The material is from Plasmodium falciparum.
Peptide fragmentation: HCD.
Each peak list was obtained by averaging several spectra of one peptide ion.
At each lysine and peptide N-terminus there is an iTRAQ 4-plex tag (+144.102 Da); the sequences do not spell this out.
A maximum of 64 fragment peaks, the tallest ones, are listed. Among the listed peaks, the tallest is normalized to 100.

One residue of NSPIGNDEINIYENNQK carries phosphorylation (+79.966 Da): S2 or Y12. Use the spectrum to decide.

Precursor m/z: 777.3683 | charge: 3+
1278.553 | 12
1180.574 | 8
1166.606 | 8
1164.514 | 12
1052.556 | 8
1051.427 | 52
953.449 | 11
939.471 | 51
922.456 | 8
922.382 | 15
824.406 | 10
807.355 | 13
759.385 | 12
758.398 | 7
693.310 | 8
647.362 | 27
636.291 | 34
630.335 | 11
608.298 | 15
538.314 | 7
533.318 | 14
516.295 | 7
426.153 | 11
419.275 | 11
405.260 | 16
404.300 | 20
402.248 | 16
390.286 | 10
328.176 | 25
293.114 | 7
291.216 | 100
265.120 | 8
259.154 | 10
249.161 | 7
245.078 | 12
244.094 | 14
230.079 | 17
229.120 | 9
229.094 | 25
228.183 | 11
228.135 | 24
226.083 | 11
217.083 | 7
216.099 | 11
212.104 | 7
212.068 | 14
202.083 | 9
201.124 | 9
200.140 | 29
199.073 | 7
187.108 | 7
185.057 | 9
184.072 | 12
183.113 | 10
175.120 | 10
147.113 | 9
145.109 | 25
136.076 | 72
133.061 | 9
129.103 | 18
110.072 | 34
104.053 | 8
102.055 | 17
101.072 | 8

The modification sits at S2, so the peptide is NS[Phospho]PIGNDEINIYENNQK. When tested against b4 at 636.291, y6 at 939.471 and b8 at 1051.427, the placement at S2 holds and the placement at Y12 does not.

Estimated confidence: 0.99
Assigned peaks: {"y1": 291.216, "y2": 419.275, "y3": 533.318, "y4": 647.362, "y6": 939.471, "y7": 1052.556, "y8": 1166.606, "b1": 259.154, "b2": 426.153, "b4": 636.291, "b5": 693.310, "b6": 807.355, "b7": 922.382, "b8": 1051.427, "b9": 1164.514, "b10": 1278.553, "y2-NH3": 402.248, "y3-NH3": 516.295, "y4-NH3": 630.335, "y5-H2O": 758.398, "y5-NH3": 759.385, "b2-H3PO4": 328.176, "b4-H3PO4": 538.314, "b7-H3PO4": 824.406, "b8-H3PO4": 953.449, "b10-H3PO4": 1180.574, "a4": 608.298, "internal-IN-CO": 200.140, "internal-ND-CO": 202.083, "internal-EN-CO": 216.099, "internal-DE-CO": 217.083, "internal-EN-H2O": 226.083, "internal-IN": 228.135, "internal-NN": 229.094, "internal-ND": 230.079, "internal-EN": 244.094, "internal-DE": 245.078, "internal-YE-CO": 265.120, "internal-YE": 293.114, "immonium Q": 101.072, "immonium E": 102.055, "immonium Y": 136.076, "tag ion": 145.109}